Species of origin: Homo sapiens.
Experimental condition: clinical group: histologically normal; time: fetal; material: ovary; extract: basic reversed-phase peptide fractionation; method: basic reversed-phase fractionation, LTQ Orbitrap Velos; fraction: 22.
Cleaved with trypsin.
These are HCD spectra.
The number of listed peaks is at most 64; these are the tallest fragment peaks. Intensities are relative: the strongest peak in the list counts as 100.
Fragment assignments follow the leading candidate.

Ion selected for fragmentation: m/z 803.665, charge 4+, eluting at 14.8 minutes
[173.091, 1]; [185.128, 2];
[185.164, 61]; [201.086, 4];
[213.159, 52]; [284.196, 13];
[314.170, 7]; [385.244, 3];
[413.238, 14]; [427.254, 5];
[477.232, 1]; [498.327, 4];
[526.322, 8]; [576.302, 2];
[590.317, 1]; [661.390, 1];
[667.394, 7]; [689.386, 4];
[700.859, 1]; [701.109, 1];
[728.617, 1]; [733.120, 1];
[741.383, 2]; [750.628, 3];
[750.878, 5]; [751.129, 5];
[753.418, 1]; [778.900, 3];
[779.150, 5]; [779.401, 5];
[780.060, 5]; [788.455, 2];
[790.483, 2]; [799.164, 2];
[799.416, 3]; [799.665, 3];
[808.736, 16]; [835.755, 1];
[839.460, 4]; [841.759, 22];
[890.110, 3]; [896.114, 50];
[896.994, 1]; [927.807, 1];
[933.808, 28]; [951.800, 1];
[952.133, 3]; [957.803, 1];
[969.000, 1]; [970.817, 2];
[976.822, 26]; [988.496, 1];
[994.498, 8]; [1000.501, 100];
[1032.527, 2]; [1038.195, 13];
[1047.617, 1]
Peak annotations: internal AT 173.091, internal LA 185.128, a2 185.164, internal AE 201.086, b2 213.159, b3 284.196, internal LAE 314.170, a4 385.244, b4 413.238, internal LAEL 427.254, internal AELY 477.232, a5 498.327, b5 526.322, a6 661.390, y12++ 667.394, b6 689.386, y21+++ 741.383, y28++++ 750.628, y28++++ M+1 750.878, y28++++ M+2 751.129, y14++ 753.418, y29++++ 778.900, y29++++ M+1 779.150, y29++++ M+2 779.401, b7 788.455, y7 790.483, p-H2O++++ 799.164, p-NH3++++ 799.416, p-NH3++++ M+1 799.665, y23+++ 808.736, y16++ 839.460, y24+++ 841.759, y25+++ 896.114, y26+++ 933.808, y19++ 969.000, y27+++ 976.822, y28+++ 1000.501, y29+++ 1038.195, y9 1047.617
Candidate: VLAELYVSDREGSDATGDGTKEKPFKTGLK - fairly high
PTMs: none
Chemical formula: C140H227N37O49
Intensity explained: 93%
Protein match: Asparagine--tRNA ligase, cytoplasmic (NARS1, O43776)
Location: 2-31
Taxon: Homo sapiens
Measured neutral mass: 3210.631 Da